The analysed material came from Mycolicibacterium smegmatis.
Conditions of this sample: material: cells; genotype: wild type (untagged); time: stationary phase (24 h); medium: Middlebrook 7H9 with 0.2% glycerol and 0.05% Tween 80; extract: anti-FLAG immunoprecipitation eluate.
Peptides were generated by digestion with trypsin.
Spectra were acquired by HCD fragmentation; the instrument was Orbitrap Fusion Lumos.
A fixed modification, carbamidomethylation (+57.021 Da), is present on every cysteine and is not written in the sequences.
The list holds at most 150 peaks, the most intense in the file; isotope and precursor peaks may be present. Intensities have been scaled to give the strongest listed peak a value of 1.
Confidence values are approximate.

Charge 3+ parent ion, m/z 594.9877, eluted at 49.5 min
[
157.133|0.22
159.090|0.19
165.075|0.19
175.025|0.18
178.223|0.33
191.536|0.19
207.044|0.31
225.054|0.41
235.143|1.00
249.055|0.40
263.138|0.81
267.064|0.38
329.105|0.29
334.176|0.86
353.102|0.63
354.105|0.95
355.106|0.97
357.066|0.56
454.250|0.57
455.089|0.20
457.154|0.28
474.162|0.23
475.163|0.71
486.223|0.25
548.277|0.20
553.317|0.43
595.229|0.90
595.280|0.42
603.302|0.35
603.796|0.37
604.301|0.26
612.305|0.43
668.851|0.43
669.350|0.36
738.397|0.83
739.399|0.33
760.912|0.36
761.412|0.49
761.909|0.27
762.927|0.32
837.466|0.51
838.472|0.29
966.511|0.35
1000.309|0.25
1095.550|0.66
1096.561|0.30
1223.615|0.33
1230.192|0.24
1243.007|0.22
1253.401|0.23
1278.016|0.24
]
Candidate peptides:
1) VYALLQEEVNAVAHAR: high, 99%
Modifications: none
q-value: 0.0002
Explained peaks: 235.143 a2; 263.138 b2; 334.176 b3; 454.250 y4; 548.277 y10++; 553.317 y5; 603.302 y11-H2O++; 603.796 y11-NH3++; 604.301 y11-NH3++ M+1; 612.305 y11++; 668.851 y12++; 669.350 y12++ M+1; 738.397 y7; 739.399 y7 M+1; 760.912 y14++; 761.412 y14++ M+1; 761.909 y14++ M+2; 837.466 y8; 838.472 y8 M+1; 966.511 y9; 1095.550 y10; 1096.561 y10 M+1; 1223.615 y11